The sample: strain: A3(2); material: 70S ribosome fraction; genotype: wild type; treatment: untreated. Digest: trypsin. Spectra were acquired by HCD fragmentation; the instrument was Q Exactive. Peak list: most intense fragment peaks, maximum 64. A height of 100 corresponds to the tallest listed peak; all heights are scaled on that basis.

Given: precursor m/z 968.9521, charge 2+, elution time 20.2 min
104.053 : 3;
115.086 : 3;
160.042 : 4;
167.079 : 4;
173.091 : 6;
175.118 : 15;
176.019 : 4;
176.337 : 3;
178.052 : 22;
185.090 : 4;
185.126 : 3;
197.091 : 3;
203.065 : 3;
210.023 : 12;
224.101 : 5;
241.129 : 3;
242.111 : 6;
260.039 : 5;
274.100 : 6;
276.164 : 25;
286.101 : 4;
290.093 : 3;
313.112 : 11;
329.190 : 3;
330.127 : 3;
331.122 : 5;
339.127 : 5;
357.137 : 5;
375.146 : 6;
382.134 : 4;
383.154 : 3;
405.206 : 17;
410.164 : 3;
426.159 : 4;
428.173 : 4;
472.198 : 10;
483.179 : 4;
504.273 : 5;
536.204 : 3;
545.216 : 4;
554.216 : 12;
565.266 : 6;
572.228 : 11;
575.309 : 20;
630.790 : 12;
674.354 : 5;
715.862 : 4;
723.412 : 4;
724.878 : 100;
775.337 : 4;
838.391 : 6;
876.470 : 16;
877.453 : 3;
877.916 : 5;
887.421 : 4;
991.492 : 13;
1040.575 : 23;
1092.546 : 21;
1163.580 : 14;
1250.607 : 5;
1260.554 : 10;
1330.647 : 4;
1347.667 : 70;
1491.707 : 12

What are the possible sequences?
ATSDAGSPSATDTTVAVETR
Probability correct: 0.99
Not ruled out: none

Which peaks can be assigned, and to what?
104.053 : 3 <?>;
115.086 : 3 <?>;
160.042 : 4 <?>;
167.079 : 4 <int(SP-H2O)>;
173.091 : 6 <b2>;
175.118 : 15 <y1>;
176.019 : 4 <?>;
176.337 : 3 <?>;
178.052 : 22 <?>;
185.090 : 4 <int(SP)>;
185.126 : 3 <?>;
197.091 : 3 <?>;
203.065 : 3 <int(SD)>;
210.023 : 12 <?>;
224.101 : 5 <?>;
241.129 : 3 <?>;
242.111 : 6 <b3-H2O>;
260.039 : 5 <?>;
274.100 : 6 <int(SDA)>;
276.164 : 25 <y2>;
286.101 : 4 <?>;
290.093 : 3 <?>;
313.112 : 11 <?>;
329.190 : 3 <?>;
330.127 : 3 <?>;
331.122 : 5 <int(SDAG)>;
339.127 : 5 <?>;
357.137 : 5 <b4-H2O>;
375.146 : 6 <b4>;
382.134 : 4 <?>;
383.154 : 3 <?>;
405.206 : 17 <y3>;
410.164 : 3 <?>;
426.159 : 4 <?>;
428.173 : 4 <b5-H2O>;
472.198 : 10 <int(PSATD)>;
483.179 : 4 <?>;
504.273 : 5 <y4>;
536.204 : 3 <?>;
545.216 : 4 <?>;
554.216 : 12 <?>;
565.266 : 6 <?>;
572.228 : 11 <b7-H2O>;
575.309 : 20 <y5>;
630.790 : 12 <?>;
674.354 : 5 <?>;
715.862 : 4 <?>;
723.412 : 4 <?>;
724.878 : 100 <?>;
775.337 : 4 <?>;
838.391 : 6 <?>;
876.470 : 16 <y8>;
877.453 : 3 <?>;
877.916 : 5 <?>;
887.421 : 4 <?>;
991.492 : 13 <y9>;
1040.575 : 23 <?>;
1092.546 : 21 <y10>;
1163.580 : 14 <y11>;
1250.607 : 5 <y12>;
1260.554 : 10 <?>;
1330.647 : 4 <y13-NH3>;
1347.667 : 70 <y13>;
1491.707 : 12 <y15>

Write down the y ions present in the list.
y1, y2, y3, y4, y5, y8, y9, y10, y11, y12, y13 and y15.

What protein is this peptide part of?
Transcription termination factor Rho (rho, Q8CJR6), residues 173 to 192.